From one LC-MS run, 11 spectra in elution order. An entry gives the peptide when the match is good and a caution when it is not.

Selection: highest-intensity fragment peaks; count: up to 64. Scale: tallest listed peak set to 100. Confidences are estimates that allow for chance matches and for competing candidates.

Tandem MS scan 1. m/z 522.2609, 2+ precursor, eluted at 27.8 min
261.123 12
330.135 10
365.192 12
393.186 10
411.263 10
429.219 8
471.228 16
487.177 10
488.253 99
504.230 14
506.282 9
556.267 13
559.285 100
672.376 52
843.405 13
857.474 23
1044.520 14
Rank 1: GEGQLAPSER (prob. 90%)
Peak identities:
261.123 12 ?
330.135 10 ?
365.192 12 ?
393.186 10 ?
411.263 10 ?
429.219 8 ?
471.228 16 y4-17
487.177 10 ?
488.253 99 y4
504.230 14 ?
506.282 9 ?
556.267 13 b6
559.285 100 y5
672.376 52 y6
843.405 13 ?
857.474 23 ?
1044.520 14 ?

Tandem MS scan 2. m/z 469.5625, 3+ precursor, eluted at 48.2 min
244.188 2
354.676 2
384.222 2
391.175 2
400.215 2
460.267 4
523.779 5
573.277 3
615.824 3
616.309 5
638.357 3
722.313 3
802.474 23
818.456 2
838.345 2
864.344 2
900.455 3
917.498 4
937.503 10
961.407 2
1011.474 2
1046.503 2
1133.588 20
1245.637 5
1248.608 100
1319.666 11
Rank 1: SADSEDFRGPGLR (prob. 90%)
Peak identities:
244.188 2 ?
354.676 2 ?
384.222 2 ?
391.175 2 ?
400.215 2 ?
460.267 4 ?
523.779 5 y9(2+)
573.277 3 ?
615.824 3 ?
616.309 5 ?
638.357 3 ?
722.313 3 ?
802.474 23 y7
818.456 2 ?
838.345 2 ?
864.344 2 ?
900.455 3 ?
917.498 4 y8
937.503 10 ?
961.407 2 ?
1011.474 2 ?
1046.503 2 ?
1133.588 20 y10
1245.637 5 ?
1248.608 100 y11
1319.666 11 y12

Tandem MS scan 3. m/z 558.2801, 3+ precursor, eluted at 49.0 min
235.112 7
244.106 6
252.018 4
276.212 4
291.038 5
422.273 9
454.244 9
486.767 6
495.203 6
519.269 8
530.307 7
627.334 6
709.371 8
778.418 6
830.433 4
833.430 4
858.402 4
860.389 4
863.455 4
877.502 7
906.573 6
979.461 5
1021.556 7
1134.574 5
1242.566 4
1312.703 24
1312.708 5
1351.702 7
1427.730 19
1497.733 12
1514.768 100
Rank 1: SASDYQDKLENFKK (prob. 90%)
Peak identities:
235.112 7 ?
244.106 6 ?
252.018 4 ?
276.212 4 ?
291.038 5 ?
422.273 9 y3
454.244 9 ?
486.767 6 ?
495.203 6 ?
519.269 8 ?
530.307 7 ?
627.334 6 ?
709.371 8 ?
778.418 6 ?
830.433 4 ?
833.430 4 ?
858.402 4 ?
860.389 4 ?
863.455 4 ?
877.502 7 ?
906.573 6 ?
979.461 5 ?
1021.556 7 y8
1134.574 5 ?
1242.566 4 ?
1312.703 24 y10
1312.708 5 ?
1351.702 7 ?
1427.730 19 y11
1497.733 12 y12-17
1514.768 100 y12

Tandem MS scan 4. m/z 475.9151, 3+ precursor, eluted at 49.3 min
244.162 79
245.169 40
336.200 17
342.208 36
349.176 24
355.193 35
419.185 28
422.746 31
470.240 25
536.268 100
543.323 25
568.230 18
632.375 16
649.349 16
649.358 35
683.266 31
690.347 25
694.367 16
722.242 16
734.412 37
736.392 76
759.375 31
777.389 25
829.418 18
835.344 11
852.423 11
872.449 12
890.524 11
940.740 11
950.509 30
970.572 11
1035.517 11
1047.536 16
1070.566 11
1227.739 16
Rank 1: KVISDM(ox)SIYEPK (prob. 90%)
Peak identities:
244.162 79 y2
245.169 40 ?
336.200 17 ?
342.208 36 ?
349.176 24 ?
355.193 35 y3-18
419.185 28 ?
422.746 31 ?
470.240 25 parent-17(3+)
536.268 100 y4
543.323 25 b5
568.230 18 ?
632.375 16 ?
649.349 16 ?
649.358 35 y5
683.266 31 ?
690.347 25 b6
694.367 16 ?
722.242 16 ?
734.412 37 ?
736.392 76 y6
759.375 31 b7-18
777.389 25 b7
829.418 18 ?
835.344 11 ?
852.423 11 ?
872.449 12 b8-18
890.524 11 ?
940.740 11 ?
950.509 30 ?
970.572 11 ?
1035.517 11 b9-18
1047.536 16 ?
1070.566 11 ?
1227.739 16 ?

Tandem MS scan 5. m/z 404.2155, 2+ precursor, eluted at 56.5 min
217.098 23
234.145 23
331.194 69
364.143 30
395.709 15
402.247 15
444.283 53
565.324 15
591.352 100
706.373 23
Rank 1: TDFLPSK (prob. 99%)
Peak identities:
217.098 23 ?
234.145 23 y2
331.194 69 y3
364.143 30 ?
395.709 15 parent-17(2+)
402.247 15 ?
444.283 53 y4
565.324 15 ?
591.352 100 y5
706.373 23 y6

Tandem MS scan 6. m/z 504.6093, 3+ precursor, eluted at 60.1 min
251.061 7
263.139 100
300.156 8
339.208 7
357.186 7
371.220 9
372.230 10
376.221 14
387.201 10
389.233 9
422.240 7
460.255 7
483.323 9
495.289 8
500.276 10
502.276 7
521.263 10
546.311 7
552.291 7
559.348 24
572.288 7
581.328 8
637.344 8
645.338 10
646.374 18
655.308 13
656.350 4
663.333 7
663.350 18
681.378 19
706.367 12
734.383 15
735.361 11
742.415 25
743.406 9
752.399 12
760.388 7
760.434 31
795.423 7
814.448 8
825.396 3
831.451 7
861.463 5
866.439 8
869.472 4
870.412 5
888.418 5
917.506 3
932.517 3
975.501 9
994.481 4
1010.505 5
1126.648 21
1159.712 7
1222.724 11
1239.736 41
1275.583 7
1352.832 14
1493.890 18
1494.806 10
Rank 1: VHTLETANSGLELK (prob. 99%)
Peak identities:
251.061 7 ?
263.139 100 ?
300.156 8 int(GLE)
339.208 7 ?
357.186 7 ?
371.220 9 ?
372.230 10 ?
376.221 14 ?
387.201 10 ?
389.233 9 y3
422.240 7 ?
460.255 7 ?
483.323 9 ?
495.289 8 ?
500.276 10 ?
502.276 7 ?
521.263 10 ?
546.311 7 ?
552.291 7 ?
559.348 24 y5
572.288 7 ?
581.328 8 ?
637.344 8 ?
645.338 10 ?
646.374 18 y6
655.308 13 ?
656.350 4 ?
663.333 7 ?
663.350 18 b6-18
681.378 19 ?
706.367 12 ?
734.383 15 b7-18
735.361 11 ?
742.415 25 y7-18
743.406 9 y7-17
752.399 12 b7
760.388 7 ?
760.434 31 y7
795.423 7 ?
814.448 8 ?
825.396 3 ?
831.451 7 y8
861.463 5 ?
866.439 8 b8
869.472 4 ?
870.412 5 ?
888.418 5 ?
917.506 3 ?
932.517 3 y9
975.501 9 ?
994.481 4 ?
1010.505 5 b10
1126.648 21 ?
1159.712 7 ?
1222.724 11 ?
1239.736 41 ?
1275.583 7 ?
1352.832 14 ?
1493.890 18 ?
1494.806 10 ?

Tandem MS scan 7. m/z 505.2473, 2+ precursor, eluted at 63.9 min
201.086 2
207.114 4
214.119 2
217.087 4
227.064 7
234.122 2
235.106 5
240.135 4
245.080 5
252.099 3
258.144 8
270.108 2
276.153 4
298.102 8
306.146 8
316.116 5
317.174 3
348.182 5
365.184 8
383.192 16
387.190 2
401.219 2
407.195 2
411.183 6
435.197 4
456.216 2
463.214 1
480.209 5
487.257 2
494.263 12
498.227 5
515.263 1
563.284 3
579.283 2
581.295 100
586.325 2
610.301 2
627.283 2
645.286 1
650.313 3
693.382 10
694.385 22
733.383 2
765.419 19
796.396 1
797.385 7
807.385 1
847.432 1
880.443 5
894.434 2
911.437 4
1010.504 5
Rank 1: EDAISFAEK (prob. 99%)
Peak identities:
201.086 2 int(AE)
207.114 4 int(SF-28)
214.119 2 ?
217.087 4 ?
227.064 7 b2-18
234.122 2 ?
235.106 5 int(SF)
240.135 4 ?
245.080 5 b2
252.099 3 ?
258.144 8 y2-18
270.108 2 ?
276.153 4 y2
298.102 8 b3-18
306.146 8 int(SFA)
316.116 5 b3
317.174 3 ?
348.182 5 ?
365.184 8 ?
383.192 16 ?
387.190 2 int(DAIS)
401.219 2 ?
407.195 2 ?
411.183 6 b4-18
435.197 4 ?
456.216 2 ?
463.214 1 ?
480.209 5 ?
487.257 2 ?
494.263 12 y4
498.227 5 b5-18
515.263 1 ?
563.284 3 y5-18
579.283 2 ?
581.295 100 y5
586.325 2 ?
610.301 2 ?
627.283 2 ?
645.286 1 b6-18
650.313 3 ?
693.382 10 ?
694.385 22 y6
733.383 2 ?
765.419 19 y7
796.396 1 ?
797.385 7 ?
807.385 1 ?
847.432 1 ?
880.443 5 y8
894.434 2 ?
911.437 4 ?
1010.504 5 ?

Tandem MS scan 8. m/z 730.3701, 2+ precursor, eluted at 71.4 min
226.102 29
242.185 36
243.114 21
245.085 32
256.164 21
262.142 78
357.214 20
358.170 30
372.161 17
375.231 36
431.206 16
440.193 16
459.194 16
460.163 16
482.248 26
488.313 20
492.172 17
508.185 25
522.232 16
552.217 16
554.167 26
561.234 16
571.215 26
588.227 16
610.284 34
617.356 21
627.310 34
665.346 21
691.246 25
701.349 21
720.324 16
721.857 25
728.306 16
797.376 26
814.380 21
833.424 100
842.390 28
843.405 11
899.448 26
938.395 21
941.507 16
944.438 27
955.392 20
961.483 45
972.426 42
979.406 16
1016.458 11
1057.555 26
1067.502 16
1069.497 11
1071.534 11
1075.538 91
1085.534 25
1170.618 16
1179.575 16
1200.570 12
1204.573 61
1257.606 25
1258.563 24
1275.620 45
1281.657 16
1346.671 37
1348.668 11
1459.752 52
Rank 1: LAAENQTDEIIKD (prob. 50%); or LAAENQTDEILKD (prob. 50%)
The sequence fits with Ile and with Leu.
Peak identities (top candidate):
226.102 29 ?
242.185 36 ?
243.114 21 ?
245.085 32 ?
256.164 21 b3
262.142 78 y2
357.214 20 y3-18
358.170 30 ?
372.161 17 ?
375.231 36 y3
431.206 16 ?
440.193 16 ?
459.194 16 ?
460.163 16 ?
482.248 26 ?
488.313 20 y4
492.172 17 ?
508.185 25 ?
522.232 16 ?
552.217 16 ?
554.167 26 ?
561.234 16 ?
571.215 26 ?
588.227 16 ?
610.284 34 b6-17
617.356 21 y5
627.310 34 b6
665.346 21 ?
691.246 25 ?
701.349 21 ?
720.324 16 ?
721.857 25 parent-17(2+)
728.306 16 ?
797.376 26 ?
814.380 21 ?
833.424 100 y7
842.390 28 ?
843.405 11 b8
899.448 26 ?
938.395 21 ?
941.507 16 ?
944.438 27 a9
955.392 20 b9-17
961.483 45 y8
972.426 42 b9
979.406 16 ?
1016.458 11 ?
1057.555 26 ?
1067.502 16 b10-18
1069.497 11 ?
1071.534 11 ?
1075.538 91 y9
1085.534 25 b10
1170.618 16 ?
1179.575 16 ?
1200.570 12 ?
1204.573 61 y10
1257.606 25 y11-18
1258.563 24 y11-17
1275.620 45 y11
1281.657 16 ?
1346.671 37 y12
1348.668 11 ?
1459.752 52 ?

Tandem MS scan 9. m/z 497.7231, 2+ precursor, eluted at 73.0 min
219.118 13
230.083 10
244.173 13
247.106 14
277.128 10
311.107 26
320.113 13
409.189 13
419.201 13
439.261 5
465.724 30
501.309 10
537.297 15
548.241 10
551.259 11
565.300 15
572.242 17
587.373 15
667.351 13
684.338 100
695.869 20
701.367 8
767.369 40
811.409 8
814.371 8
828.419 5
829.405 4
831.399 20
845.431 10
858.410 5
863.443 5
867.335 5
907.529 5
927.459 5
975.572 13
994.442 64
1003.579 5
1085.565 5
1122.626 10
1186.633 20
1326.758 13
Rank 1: YM(ox)FNFEK (prob. 60%)
Peak identities:
219.118 13 ?
230.083 10 ?
244.173 13 ?
247.106 14 b2-64
277.128 10 ?
311.107 26 b2
320.113 13 ?
409.189 13 ?
419.201 13 ?
439.261 5 ?
465.724 30 parent-64(2+)
501.309 10 ?
537.297 15 ?
548.241 10 ?
551.259 11 ?
565.300 15 ?
572.242 17 ?
587.373 15 ?
667.351 13 ?
684.338 100 y5
695.869 20 ?
701.367 8 ?
767.369 40 y6-64
811.409 8 ?
814.371 8 ?
828.419 5 ?
829.405 4 ?
831.399 20 ?
845.431 10 ?
858.410 5 ?
863.443 5 ?
867.335 5 ?
907.529 5 ?
927.459 5 ?
975.572 13 ?
994.442 64 ?
1003.579 5 ?
1085.565 5 ?
1122.626 10 ?
1186.633 20 ?
1326.758 13 ?

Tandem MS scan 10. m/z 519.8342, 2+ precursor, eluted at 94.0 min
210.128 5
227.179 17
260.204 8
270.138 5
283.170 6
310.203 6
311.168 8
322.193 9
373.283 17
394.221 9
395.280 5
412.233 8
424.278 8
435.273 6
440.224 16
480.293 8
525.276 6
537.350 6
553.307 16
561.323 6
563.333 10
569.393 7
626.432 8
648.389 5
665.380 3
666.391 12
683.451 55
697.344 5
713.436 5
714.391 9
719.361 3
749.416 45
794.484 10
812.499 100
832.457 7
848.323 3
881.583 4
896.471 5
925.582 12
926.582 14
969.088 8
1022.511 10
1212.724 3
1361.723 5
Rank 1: ILEGGPVLLK (prob. 99%)
Peak identities:
210.128 5 ?
227.179 17 b2
260.204 8 y2
270.138 5 ?
283.170 6 ?
310.203 6 ?
311.168 8 ?
322.193 9 ?
373.283 17 y3
394.221 9 ?
395.280 5 ?
412.233 8 ?
424.278 8 ?
435.273 6 ?
440.224 16 ?
480.293 8 ?
525.276 6 ?
537.350 6 ?
553.307 16 ?
561.323 6 ?
563.333 10 ?
569.393 7 ?
626.432 8 y6
648.389 5 b7-18
665.380 3 ?
666.391 12 b7
683.451 55 y7
697.344 5 ?
713.436 5 ?
714.391 9 ?
719.361 3 ?
749.416 45 ?
794.484 10 y8-18
812.499 100 y8
832.457 7 ?
848.323 3 ?
881.583 4 ?
896.471 5 ?
925.582 12 y9
926.582 14 ?
969.088 8 ?
1022.511 10 ?
1212.724 3 ?
1361.723 5 ?

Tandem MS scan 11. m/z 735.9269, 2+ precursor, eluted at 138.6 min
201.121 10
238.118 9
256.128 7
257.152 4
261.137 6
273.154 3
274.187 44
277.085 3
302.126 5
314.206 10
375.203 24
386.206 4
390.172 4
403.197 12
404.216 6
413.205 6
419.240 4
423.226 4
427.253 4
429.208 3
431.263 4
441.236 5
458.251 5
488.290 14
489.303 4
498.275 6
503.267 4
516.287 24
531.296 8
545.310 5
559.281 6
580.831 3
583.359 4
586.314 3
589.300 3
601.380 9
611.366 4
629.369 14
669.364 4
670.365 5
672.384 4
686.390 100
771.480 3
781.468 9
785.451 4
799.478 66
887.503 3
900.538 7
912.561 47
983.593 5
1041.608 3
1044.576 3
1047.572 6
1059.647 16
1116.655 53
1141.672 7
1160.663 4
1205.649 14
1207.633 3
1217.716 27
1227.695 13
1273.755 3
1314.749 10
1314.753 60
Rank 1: GVPTGFILPISDVR (prob. 90%)
Peak identities:
201.121 10 ?
238.118 9 ?
256.128 7 ?
257.152 4 ?
261.137 6 ?
273.154 3 ?
274.187 44 y2
277.085 3 ?
302.126 5 ?
314.206 10 ?
375.203 24 ?
386.206 4 ?
390.172 4 ?
403.197 12 ?
404.216 6 ?
413.205 6 int(PISD)
419.240 4 ?
423.226 4 ?
427.253 4 ?
429.208 3 ?
431.263 4 ?
441.236 5 ?
458.251 5 ?
488.290 14 ?
489.303 4 ?
498.275 6 ?
503.267 4 ?
516.287 24 int(PTGFI)
531.296 8 a6
545.310 5 ?
559.281 6 b6
580.831 3 ?
583.359 4 ?
586.314 3 ?
589.300 3 ?
601.380 9 ?
611.366 4 ?
629.369 14 int(PTGFIL)
669.364 4 y6-17
670.365 5 ?
672.384 4 b7
686.390 100 y6
771.480 3 ?
781.468 9 y7-18
785.451 4 b8
799.478 66 y7
887.503 3 ?
900.538 7 ?
912.561 47 y8
983.593 5 ?
1041.608 3 y9-18
1044.576 3 ?
1047.572 6 ?
1059.647 16 y9
1116.655 53 y10
1141.672 7 ?
1160.663 4 ?
1205.649 14 ?
1207.633 3 ?
1217.716 27 y11
1227.695 13 ?
1273.755 3 ?
1314.749 10 y12
1314.753 60 ?

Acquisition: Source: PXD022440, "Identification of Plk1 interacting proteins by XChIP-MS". Species of origin: Xenopus laevis. Experimental condition: material: chromatin immunoprecipitate from sperm nuclei replicated in egg extract; extract: formaldehyde cross-linked chromatin immunoprecipitation, in-gel tryptic digest. The digest was prepared with trypsin. Instrument | TripleTOF 4600.